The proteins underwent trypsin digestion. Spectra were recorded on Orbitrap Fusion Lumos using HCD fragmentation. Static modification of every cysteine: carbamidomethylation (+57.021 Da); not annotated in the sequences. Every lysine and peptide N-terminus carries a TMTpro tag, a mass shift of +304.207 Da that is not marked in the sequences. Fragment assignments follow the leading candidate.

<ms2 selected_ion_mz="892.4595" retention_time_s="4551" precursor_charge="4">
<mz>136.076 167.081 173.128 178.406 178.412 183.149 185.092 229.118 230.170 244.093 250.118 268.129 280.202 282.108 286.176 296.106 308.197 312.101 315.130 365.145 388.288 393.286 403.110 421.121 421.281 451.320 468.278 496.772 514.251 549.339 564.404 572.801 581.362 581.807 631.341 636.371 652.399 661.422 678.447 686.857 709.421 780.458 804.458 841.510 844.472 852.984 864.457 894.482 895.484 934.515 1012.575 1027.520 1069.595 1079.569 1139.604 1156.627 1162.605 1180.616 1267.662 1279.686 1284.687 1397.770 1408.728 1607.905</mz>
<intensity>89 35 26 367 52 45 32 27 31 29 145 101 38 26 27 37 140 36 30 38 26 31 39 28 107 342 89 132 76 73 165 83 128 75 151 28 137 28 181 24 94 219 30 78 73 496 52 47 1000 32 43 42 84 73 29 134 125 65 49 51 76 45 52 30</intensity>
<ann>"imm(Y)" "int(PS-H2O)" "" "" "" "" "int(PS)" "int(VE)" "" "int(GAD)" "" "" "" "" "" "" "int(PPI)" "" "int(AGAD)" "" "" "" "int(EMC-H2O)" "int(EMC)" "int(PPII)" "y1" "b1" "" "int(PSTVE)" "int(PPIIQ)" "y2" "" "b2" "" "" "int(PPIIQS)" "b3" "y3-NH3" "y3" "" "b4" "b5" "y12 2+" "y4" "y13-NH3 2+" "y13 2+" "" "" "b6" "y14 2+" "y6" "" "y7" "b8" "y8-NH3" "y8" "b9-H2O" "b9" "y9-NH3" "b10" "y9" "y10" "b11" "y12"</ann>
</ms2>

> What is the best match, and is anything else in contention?
YLAGADPSTVEMCYPPIIQSGGNYNLK
Match confidence: very high

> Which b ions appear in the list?
b1, b2, b3, b4, b5, b6, b8, b9, b10 and b11.

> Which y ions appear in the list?
y1, y2, y3, y4, y6, y7, y8, y9, y10, y12, y13 and y14.